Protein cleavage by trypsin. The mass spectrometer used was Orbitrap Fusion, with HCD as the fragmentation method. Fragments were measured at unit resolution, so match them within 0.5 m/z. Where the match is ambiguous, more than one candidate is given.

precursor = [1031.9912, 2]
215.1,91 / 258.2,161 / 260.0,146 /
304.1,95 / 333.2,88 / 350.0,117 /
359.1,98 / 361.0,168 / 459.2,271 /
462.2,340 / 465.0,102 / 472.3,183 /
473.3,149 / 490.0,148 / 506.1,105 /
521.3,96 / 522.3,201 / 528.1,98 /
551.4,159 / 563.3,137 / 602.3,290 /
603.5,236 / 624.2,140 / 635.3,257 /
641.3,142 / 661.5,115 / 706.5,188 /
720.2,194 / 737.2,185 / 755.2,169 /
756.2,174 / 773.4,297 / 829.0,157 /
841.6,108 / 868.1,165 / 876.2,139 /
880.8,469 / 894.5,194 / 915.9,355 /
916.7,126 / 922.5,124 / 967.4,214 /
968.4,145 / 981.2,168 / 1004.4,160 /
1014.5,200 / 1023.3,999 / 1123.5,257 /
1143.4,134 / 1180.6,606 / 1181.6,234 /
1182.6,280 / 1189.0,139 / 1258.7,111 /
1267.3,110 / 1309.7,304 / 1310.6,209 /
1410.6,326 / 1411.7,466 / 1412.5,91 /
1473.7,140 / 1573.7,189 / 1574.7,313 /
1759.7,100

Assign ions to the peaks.
215.1 b2-18, 258.2 y2-18, 304.1 b3, 333.2 a4, 361.0 b4, 459.2 y4-17, 462.2 a5, 472.3 b5-18, 490.0 b5, 563.3 y5, 635.3 b6-18, 755.2 y7-18, 773.4 y7, 880.8 y16(2+), 894.5 b17(2+), 915.9 y17(2+), 922.5 b9-18, 1023.3 parent-18(2+), 1123.5 y10, 1180.6 y11, 1181.6 y11 13C, 1309.7 y12, 1310.6 y12 13C, 1410.6 y13, 1573.7 y14, 1759.7 y16

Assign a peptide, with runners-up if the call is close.
MTAGEYTEGPPRPLSAEEK, probability 99%

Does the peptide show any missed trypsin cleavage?
There are none.

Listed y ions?
y5, y7, y10, y11, y12, y13, y14, y16 and y17.

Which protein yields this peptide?
Embryonic polyadenylate-binding protein 2-A (Pabpn1l-a, Q804A5), residues 69 to 87 (other genes whose proteins hold it: 1).

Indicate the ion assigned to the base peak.
The peak at m/z 1023.3 is the ion parent-18(2+), which here means the whole peptide after loss of water.